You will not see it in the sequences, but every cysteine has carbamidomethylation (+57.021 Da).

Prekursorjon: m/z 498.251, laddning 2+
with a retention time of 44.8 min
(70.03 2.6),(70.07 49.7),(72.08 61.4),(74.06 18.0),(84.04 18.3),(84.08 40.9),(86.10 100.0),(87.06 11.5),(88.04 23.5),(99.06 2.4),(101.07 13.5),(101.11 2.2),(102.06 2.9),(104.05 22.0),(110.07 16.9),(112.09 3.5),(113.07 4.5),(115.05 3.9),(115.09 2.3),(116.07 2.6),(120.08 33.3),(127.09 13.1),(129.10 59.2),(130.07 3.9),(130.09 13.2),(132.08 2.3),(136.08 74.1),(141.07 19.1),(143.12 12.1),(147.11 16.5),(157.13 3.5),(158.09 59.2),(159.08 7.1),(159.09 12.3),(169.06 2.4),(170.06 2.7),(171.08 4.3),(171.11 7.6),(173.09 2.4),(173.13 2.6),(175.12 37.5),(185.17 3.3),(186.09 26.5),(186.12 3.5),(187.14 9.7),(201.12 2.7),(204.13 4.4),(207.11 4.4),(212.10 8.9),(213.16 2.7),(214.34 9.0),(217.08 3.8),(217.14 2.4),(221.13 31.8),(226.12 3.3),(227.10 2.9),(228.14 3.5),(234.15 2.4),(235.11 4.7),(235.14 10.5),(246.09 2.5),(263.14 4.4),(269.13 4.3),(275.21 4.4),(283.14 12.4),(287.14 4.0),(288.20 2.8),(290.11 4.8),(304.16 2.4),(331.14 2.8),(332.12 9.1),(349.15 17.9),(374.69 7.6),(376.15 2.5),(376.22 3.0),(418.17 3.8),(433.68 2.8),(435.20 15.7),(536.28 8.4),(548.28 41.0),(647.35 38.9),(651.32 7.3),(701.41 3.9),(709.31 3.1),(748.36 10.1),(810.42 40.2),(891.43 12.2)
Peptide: NAYVLMER [very strong]
Monoisotopic mass: 994.4906 Da; Matched intensity: 52%; Bond coverage: 6 of 7; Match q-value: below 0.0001; From protein: Glutathione synthetase (DPMN_140451, A0A9D4JHE7); Position in protein: 406-413; Protein's organism: Dreissena polymorpha; Observed mass: 994.487 Da
Annotated peaks: 86.10 immonium L/I, 136.08 immonium Y, 72.08 immonium V, 158.09 a2, 548.28 y4, 810.42 y6, 647.35 y5, 175.12 y1, 186.09 b2, 104.05 immonium M, 84.04 immonium E-H2O, 349.15 b3, 435.20 y3, 87.06 a1, 235.14 internal-YV-CO, 332.12 b3-NH3, 235.11 internal-AY, 207.11 internal-AY-CO, 263.14 internal-YV, 287.14 y2-NH3, 418.17 y3-NH3, 112.09 immonium R-NH3, 185.17 internal-VL-CO, 376.22 internal-YVL, 102.06 immonium E, 331.14 b3-H2O, 213.16 internal-VL, 169.06 b2-NH3, 304.16 y2

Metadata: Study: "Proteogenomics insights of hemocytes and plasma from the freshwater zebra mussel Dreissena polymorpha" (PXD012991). The biological source of the sample is Dreissena polymorpha. enzyme=trypsin. Acquisition was done on Q Exactive.